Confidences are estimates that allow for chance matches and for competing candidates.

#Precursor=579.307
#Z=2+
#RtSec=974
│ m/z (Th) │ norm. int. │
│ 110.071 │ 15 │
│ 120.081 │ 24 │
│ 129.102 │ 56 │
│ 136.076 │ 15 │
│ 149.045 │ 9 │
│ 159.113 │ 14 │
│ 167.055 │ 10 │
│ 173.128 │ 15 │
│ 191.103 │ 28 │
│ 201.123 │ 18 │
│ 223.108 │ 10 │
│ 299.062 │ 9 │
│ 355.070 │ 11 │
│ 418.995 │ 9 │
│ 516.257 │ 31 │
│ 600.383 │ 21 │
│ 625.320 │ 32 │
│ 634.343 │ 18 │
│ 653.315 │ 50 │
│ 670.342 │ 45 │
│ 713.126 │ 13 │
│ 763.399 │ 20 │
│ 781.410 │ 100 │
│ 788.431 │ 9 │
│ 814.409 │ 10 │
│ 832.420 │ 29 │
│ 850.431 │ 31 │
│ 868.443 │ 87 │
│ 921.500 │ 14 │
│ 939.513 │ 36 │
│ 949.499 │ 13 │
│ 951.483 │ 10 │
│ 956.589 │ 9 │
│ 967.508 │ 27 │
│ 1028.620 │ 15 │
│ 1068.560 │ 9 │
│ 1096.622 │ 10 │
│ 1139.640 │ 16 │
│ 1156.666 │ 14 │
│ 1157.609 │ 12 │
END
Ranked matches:
* FPRDHKSVTA (confidence 0.99)
Modified residues: none
Matched intensity: 61%
Bonds covered: 6 of 9
Protein: Pyridine nucleotide-disulfide oxidoreductase domain-containing protein 1 (PYROXD1, Q8WU10)
Residues: 282-291
Organism: Homo sapiens
Residues whose order the peaks leave open: F1-D4
Annotation: immonium H 110.071, immonium F 120.081, internal VT-28 173.128, y2 191.103, internal VT 201.123, b4 516.257, a5 625.320, internal PRDHK 634.343, b5 653.315, b6-18 763.399, b6 781.410, b7-18 850.431, b7 868.443, a8 939.513, b8-18 949.499, b8 967.508, b9 1068.560, parent 1157.609

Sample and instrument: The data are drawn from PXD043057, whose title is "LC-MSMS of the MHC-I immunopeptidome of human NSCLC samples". The sample derives from Homo sapiens. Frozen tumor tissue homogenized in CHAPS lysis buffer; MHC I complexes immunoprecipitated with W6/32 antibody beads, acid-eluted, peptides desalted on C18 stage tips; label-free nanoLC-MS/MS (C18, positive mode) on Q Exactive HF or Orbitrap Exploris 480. Undigested sample; no protease applied.